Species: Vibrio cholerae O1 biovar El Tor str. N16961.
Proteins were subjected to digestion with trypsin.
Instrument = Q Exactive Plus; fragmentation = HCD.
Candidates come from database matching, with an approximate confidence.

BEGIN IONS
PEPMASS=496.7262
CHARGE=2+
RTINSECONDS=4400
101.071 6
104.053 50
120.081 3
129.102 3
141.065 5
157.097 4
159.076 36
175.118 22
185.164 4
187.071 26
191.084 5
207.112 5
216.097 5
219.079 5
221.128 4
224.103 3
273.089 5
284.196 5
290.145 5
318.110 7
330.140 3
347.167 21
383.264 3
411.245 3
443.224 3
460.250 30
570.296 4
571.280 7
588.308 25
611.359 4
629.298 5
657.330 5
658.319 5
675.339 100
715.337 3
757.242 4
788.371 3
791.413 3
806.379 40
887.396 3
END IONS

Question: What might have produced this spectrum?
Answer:
* DAMSQLGDR | 99%

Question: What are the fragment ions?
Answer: {"675.339": "y_6", "104.053": "Imm-M", "806.379": "y_7", "159.076": "a_2", "460.250": "y_4", "187.071": "b_2", "588.308": "y_5", "175.118": "y_1", "347.167": "y_3", "571.280": "y_5-NH3", "318.110": "b_3", "101.071": "Imm-Q", "290.145": "y_2", "216.097": "int. SQ", "657.330": "y_6-H2O", "191.084": "int. MS-CO", "219.079": "int. MS", "658.319": "y_6-NH3", "570.296": "y_5-H2O", "788.371": "y_7-H2O", "443.224": "y_4-NH3", "330.140": "y_3-NH3"}

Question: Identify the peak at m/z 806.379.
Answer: m/z 806.379 is y_7: the last 7 residues (MSQLGDR), charge 1+.

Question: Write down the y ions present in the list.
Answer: y1, y2, y3, y4, y5, y6 and y7.

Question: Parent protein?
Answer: High frequency lysogenization protein HflD homolog (hflD, Q9KSX9), residues 100 to 108.